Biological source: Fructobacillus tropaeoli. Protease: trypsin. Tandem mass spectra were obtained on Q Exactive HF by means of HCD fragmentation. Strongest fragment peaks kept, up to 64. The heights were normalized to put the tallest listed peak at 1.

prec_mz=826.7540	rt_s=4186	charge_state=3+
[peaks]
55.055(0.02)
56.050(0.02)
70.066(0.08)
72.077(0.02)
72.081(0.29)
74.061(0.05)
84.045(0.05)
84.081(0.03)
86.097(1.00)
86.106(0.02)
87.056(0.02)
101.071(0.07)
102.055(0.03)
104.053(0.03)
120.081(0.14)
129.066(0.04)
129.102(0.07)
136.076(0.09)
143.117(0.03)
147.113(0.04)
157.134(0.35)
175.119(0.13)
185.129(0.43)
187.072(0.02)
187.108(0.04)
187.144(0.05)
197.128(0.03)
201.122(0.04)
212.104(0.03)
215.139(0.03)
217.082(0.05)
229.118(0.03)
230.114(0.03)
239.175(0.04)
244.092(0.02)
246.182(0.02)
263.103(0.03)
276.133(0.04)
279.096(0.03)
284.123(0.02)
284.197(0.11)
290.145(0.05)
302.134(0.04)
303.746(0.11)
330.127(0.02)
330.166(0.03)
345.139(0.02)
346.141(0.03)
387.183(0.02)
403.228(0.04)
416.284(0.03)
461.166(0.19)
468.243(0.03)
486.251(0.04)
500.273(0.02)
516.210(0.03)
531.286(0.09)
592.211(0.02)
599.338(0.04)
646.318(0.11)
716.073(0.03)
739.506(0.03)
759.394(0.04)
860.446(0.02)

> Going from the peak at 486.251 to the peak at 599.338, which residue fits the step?
Between the peaks lies a gap of 113.087, matching leucine or isoleucine (L/I), for which the residue mass is 113.084.

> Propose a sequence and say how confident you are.
AIVSDLTDFQTDLAGATIDQIDR (prob. 0.99)

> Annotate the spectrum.
72.081: Imm-V; 74.061: Imm-T; 84.045: Imm-Q-NH3; 86.097: Imm-L/I; 101.071: Imm-Q; 120.081: Imm-F; 129.066: internal AG; 157.134: a2; 175.119: y1; 185.129: b2; 187.108: internal VS; 187.144: internal LT-CO; 197.128: internal LT-H2O; 201.122: internal DL-CO; 212.104: internal QT-H2O; 215.139: internal LT; 217.082: internal TD; 229.118: internal DL; 230.114: internal QT; 244.092: internal DQ; 263.103: internal DF; 276.133: internal FQ; 284.123: internal VSD-H2O; 284.197: b3; 290.145: y2; 302.134: internal VSD; 330.166: internal DLT; 345.139: internal QTD; 403.228: y3; 468.243: b5-H2O; 486.251: b5; 531.286: y4; 599.338: b6; 646.318: y5; 759.394: y6; 860.446: y7

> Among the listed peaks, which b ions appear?
b2, b3, b5 and b6.

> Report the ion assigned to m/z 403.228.
The peak at m/z 403.228 is the ion y3, which here means the last 3 residues (IDR), charge 1+.

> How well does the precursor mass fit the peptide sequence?
Theory gives m/z 826.7501; the error is then +4.7 ppm.